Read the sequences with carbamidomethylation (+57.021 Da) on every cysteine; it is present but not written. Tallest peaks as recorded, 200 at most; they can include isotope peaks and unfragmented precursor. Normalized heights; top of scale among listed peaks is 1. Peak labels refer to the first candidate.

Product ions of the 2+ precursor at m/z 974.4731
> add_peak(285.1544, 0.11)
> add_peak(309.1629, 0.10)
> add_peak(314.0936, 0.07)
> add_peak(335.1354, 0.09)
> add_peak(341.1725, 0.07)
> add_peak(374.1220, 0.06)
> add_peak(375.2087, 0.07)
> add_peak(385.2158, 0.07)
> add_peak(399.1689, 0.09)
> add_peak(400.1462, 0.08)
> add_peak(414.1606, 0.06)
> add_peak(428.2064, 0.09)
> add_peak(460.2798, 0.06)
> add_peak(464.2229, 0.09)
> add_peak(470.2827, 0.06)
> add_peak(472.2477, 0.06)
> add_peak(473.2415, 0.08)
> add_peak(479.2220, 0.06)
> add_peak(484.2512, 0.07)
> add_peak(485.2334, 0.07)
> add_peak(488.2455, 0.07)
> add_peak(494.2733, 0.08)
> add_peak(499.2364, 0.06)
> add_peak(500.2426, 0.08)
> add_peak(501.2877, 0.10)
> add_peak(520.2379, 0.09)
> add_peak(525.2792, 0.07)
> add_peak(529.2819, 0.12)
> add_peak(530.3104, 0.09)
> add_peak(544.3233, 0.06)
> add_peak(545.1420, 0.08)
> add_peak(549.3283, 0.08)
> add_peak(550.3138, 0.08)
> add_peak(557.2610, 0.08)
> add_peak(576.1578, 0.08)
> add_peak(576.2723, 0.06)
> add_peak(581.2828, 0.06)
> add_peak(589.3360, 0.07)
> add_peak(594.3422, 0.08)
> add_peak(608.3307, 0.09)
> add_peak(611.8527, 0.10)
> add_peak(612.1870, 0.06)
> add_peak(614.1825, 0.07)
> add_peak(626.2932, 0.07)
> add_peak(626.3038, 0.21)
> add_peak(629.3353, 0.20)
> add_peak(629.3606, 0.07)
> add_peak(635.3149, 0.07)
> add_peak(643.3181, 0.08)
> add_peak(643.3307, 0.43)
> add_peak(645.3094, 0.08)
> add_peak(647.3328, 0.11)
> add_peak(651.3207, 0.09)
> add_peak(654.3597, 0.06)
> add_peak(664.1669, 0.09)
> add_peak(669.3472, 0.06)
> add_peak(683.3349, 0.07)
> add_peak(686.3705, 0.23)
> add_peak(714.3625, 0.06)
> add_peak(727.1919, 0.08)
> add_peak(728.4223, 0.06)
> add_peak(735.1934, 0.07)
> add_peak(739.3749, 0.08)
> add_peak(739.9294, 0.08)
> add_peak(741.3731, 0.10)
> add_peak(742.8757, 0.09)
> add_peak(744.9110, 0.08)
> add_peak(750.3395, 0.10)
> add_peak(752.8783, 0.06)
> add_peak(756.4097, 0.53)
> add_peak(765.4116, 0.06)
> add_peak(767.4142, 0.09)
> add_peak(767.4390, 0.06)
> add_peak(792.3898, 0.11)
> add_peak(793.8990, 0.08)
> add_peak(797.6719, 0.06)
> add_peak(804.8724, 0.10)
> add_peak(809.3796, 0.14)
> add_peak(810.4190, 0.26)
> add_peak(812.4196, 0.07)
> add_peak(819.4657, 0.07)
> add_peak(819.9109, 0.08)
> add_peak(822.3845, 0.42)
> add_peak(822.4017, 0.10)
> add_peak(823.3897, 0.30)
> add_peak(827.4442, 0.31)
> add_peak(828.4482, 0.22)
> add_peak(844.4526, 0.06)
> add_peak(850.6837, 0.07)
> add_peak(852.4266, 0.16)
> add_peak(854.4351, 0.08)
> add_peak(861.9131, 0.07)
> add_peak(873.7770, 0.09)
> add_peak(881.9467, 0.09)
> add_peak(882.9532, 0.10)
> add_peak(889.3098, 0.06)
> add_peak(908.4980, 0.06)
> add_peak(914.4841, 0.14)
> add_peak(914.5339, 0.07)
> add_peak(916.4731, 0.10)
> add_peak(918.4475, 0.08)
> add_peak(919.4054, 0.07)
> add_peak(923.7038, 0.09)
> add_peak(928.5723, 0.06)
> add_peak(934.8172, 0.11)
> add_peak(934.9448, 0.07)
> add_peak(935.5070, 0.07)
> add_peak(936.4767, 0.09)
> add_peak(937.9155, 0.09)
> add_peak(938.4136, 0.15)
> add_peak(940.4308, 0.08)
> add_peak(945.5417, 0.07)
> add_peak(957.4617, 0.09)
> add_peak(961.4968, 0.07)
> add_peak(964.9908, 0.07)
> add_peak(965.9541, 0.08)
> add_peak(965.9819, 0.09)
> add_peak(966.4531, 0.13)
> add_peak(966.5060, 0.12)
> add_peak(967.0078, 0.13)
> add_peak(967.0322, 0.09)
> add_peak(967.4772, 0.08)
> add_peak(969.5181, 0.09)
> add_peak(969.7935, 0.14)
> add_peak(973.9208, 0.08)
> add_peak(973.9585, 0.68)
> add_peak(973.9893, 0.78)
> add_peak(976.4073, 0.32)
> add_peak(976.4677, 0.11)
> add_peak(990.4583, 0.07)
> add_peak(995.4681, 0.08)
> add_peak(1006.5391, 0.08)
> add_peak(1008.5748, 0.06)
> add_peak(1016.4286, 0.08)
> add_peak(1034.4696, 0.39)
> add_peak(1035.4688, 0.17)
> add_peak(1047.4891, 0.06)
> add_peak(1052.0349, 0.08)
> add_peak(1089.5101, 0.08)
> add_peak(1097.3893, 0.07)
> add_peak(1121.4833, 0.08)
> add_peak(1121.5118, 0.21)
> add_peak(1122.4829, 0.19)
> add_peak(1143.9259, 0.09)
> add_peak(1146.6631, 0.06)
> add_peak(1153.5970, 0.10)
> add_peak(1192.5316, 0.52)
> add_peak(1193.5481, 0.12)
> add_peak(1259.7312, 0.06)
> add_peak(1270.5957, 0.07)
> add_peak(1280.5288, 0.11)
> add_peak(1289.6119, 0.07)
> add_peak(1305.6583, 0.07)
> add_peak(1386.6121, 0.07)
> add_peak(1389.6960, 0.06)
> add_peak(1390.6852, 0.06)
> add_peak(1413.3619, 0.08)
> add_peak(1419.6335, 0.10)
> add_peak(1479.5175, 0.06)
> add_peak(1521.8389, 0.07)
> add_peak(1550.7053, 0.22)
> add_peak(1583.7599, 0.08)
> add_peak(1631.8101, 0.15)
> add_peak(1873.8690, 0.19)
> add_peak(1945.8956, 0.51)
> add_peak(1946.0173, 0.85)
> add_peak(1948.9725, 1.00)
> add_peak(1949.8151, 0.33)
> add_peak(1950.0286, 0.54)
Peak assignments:
m/z 464.2229: y4
m/z 822.3845: y7 +PNF
m/z 1034.4696: y9 +PD
m/z 1121.4833: y10 +S
m/z 1192.5316: y11 +A
m/z 1419.6335: y13 +NI
m/z 1550.7053: y14 +M
m/z 285.1544: b3 +NIG
m/z 529.2819: b5 +IM
m/z 643.3181: b6 +N
m/z 756.4097: b7 +I
m/z 827.4442: b8 +A
m/z 914.4841: b9 +S
m/z 919.4054: y8-H2O
m/z 626.3038: b6-NH3
m/z 739.3749: b7-NH3
m/z 810.4190: b8-NH3
m/z 501.2877: a5
m/z 965.9541: precursor-NH3++
m/z 823.3897: y7 isotope
m/z 828.4482: b8 isotope
m/z 966.4531: precursor-NH3++ isotope
m/z 1035.4688: y9 isotope
Peptide call: NIGIMNIASPDPNFMGEK (confidence 99%)
Calculated monoisotopic mass: 1946.9230 Da; Matched intensity: 22%; Bonds covered: 9 of 17; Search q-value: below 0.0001; Observed mass: 1946.932 Da; Order taken from the database: N1-G3, P10-D11, P12-F14, M15-K18

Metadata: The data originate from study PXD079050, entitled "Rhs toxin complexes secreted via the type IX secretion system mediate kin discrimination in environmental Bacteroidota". Taxon: Chryseobacterium nematophagum. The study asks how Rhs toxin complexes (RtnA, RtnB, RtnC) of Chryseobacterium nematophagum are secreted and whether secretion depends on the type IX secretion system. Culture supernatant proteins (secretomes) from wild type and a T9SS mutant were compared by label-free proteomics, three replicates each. enzyme=trypsin. Recorded on timsTOF HT.